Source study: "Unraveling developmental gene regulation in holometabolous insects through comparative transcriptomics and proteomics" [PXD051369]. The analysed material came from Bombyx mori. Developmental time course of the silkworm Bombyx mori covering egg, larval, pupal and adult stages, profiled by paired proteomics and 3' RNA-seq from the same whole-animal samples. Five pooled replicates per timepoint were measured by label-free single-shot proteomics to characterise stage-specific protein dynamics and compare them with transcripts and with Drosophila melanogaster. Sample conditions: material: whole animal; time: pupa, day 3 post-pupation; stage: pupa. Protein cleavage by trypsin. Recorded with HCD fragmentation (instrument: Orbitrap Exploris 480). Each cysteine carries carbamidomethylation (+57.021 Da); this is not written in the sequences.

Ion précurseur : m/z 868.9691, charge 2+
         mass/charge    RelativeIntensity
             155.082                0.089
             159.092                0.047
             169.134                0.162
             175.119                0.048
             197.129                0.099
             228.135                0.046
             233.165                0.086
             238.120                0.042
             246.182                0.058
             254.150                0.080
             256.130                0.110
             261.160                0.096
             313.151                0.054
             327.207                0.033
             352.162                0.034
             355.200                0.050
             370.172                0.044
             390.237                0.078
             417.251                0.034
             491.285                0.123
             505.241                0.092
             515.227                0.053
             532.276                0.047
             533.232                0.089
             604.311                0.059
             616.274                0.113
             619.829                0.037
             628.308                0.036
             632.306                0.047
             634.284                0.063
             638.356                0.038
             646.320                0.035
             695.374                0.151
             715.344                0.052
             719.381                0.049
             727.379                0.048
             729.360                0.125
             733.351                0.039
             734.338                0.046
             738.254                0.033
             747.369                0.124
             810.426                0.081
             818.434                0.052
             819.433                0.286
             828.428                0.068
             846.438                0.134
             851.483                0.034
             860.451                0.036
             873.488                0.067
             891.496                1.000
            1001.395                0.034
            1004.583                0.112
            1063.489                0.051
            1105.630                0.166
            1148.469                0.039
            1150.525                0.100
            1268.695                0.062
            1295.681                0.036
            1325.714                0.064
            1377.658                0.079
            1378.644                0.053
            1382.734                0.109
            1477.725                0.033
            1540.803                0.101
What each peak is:
ion	m/z
y2 +VK	246.18
y4 +GS	390.24
y5 +T	491.29
y6 +F	638.36
y7 +G	695.37
y9 +PV	891.50
y10 +I	1004.58
y11 +T	1105.63
y12 +Y	1268.70
y13 +G	1325.71
y14 +G	1382.73
y16 +GT	1540.80
y17^2+ +P	819.43
b2 +VP	197.13
b3 +G	254.15
b4 +T	355.20
b7 +GGY	632.31
b8 +T	733.35
b9 +I	846.44
y9-H2O	873.49
y17-H2O^2+	810.43
b8-H2O	715.34
b9-H2O	828.43
a2	169.13
a7	604.31
precursor-NH3^2+	860.45
internal PG	155.08
internal PGT-H2O	238.12
internal PGT	256.13
internal PGTG	313.15
internal PGTGG	370.17
Match: VPGTGGYTIPVGFTGSVK - near certain
Mods: none; Elemental formula: C80H125N19O24; Mass error: +5.3 ppm; Cleavages seen: 14 of 17; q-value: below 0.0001; Residues the ladder does not order: P10-V11, G15-S16, V17-K18